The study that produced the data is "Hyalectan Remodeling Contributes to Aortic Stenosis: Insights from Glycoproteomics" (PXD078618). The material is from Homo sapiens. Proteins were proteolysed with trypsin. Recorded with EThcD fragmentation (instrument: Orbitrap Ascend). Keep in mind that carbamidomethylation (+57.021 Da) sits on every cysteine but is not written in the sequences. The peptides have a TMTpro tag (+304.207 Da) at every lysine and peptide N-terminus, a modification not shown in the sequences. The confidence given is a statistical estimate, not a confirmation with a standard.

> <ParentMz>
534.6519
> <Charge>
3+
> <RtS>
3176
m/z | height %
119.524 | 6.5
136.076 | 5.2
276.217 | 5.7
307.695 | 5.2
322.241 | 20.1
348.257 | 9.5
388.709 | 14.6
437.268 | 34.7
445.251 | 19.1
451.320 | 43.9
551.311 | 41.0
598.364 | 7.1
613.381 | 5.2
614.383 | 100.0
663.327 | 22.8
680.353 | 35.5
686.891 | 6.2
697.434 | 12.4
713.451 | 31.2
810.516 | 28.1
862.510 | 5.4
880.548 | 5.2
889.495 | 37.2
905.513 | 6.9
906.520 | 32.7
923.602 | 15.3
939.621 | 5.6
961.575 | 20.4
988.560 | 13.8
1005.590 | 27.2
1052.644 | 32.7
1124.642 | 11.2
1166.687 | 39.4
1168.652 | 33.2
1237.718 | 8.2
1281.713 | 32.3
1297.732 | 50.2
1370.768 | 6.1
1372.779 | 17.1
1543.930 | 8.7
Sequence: DNELLVYK (0.99)
Formula: C61[13C]14H122N12[15N]4O21
Monoisotopic mass: 1600.9322 Da
Bonds covered: 7 of 7
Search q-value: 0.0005
Protein match: Serum amyloid P-component (APCS, P02743)
Residues: 77-84
Protein's organism: Homo sapiens
Measured neutral mass: 1600.934 Da
Order taken from the database: none
Fragment matches:
imm. Y	136.076
y2^2	307.695
c1	437.268
y1	451.320
c2	551.311
z2	598.364
y2	614.383
b3	663.327
c3	680.353
z3	697.434
y3	713.451
z4	810.516
b5	889.495
c5-H	905.513
c5	906.520
z5	923.602
y5	939.621
b6	988.560
c6	1005.590
z6	1052.644
z7	1166.687
c7	1168.652